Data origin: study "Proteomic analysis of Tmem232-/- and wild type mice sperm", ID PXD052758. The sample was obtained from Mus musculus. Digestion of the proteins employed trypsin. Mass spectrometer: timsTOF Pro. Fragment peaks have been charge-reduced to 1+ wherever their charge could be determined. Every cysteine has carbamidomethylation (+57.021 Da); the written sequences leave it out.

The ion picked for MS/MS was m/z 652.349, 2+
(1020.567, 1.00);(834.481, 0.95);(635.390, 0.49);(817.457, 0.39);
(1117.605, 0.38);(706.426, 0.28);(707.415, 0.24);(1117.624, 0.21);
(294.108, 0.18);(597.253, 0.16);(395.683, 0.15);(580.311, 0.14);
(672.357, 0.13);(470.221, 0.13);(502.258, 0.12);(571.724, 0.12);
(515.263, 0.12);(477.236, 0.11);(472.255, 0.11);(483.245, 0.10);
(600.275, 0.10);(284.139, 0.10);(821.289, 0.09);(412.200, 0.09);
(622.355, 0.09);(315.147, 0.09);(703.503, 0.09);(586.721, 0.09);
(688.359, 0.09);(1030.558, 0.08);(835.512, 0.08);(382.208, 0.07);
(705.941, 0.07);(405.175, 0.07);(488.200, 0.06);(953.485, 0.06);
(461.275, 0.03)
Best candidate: WPWQASLIFR
Est. probability: 99%
Could also be: nothing close
PTMs: none; Share of listed intensity explained: 55%; Cleavages seen: 5 of 9; Residues whose order the peaks leave open: S6-R10
Peak identities:
- b2, 284.139
- int WQ, 315.147
- int PWQ, 412.200
- int SLIF, 461.275
- b3, 470.221
- y5, 635.390
- y6, 706.426
- y7-NH3, 817.457
- y7, 834.481
- y8, 1020.567
- y9, 1117.624